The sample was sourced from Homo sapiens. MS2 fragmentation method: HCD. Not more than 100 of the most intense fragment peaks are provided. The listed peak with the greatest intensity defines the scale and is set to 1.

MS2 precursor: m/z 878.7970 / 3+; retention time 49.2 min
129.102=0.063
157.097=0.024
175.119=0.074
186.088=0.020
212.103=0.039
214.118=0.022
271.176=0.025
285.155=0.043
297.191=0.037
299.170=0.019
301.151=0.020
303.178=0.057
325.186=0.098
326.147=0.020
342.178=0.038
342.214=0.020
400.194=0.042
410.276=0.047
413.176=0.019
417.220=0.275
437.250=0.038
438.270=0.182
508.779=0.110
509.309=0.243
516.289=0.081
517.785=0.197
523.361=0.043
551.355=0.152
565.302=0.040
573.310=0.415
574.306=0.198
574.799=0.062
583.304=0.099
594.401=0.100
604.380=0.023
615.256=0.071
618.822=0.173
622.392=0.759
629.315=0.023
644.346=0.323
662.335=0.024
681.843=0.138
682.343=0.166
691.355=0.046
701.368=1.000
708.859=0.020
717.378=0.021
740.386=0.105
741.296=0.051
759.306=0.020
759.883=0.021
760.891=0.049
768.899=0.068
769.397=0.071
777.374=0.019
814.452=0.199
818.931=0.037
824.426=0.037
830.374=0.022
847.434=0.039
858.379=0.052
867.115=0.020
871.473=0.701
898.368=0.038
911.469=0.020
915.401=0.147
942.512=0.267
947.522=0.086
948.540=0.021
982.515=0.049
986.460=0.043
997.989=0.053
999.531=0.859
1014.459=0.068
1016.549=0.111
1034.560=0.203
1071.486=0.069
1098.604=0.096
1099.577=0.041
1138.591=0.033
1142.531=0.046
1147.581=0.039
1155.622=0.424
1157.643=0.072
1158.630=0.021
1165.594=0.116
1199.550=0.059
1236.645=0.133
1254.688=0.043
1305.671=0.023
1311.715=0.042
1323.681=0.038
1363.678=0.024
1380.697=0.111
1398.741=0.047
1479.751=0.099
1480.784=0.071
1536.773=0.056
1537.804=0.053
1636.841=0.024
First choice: LPGGLLAPGGNSMASGVGVGAGLGAGVNQR 95%; or PLGGLLAPGGNSMASGVGVGAGLGAGVNQR 5%
Two adjacent residues could be the other way round.
PTMs: none
Molecular formula: C111H188N36O36S
Error: -0.6 ppm
From protein: Transcription factor SOX-2 (SOX2, P48431)
Protein's organism: Homo sapiens
Observed mass: 2633.369 Da
Annotated peaks (best match):
  129.102 internal-GV-CO
  157.097 internal-GV
  175.119 y1+
  186.088 internal-GAG
  212.103 internal-PGG
  214.118 internal-VN
  285.155 internal-GVGA
  297.191 a4+
  299.170 internal-GAGL
  301.151 internal-SGVG
  303.178 y2+
  325.186 b4+
  326.147 internal-PGGN
  342.178 internal-VNQ
  400.194 y3-NH3+
  410.276 a5+
  413.176 internal-PGGNS
  417.220 y3+
  438.270 b5+
  509.309 internal-PGGLLA
  516.289 y4+
  523.361 a6+
  551.355 b6+
  573.310 y5+
  604.380 b7-H2O+
  622.392 b7+
  644.346 y6+
  691.355 y16-NH3++
  701.368 y7+
  814.452 y8+
  871.473 y9+
  942.512 y10+
  947.522 b11+
  997.989 y23-H2O++
  999.531 y11+
  1016.549 b12-H2O+
  1034.560 b12+
  1098.604 y12+
  1138.591 y13-NH3+
  1147.581 b13-H2O+
  1155.622 y13+
  1165.594 b13+
  1236.645 b14+
  1254.688 y14+
  1305.671 b15-H2O+
  1311.715 y15+
  1323.681 b15+
  1380.697 b16+
  1398.741 y16+
  1479.751 b17+
  1536.773 b18+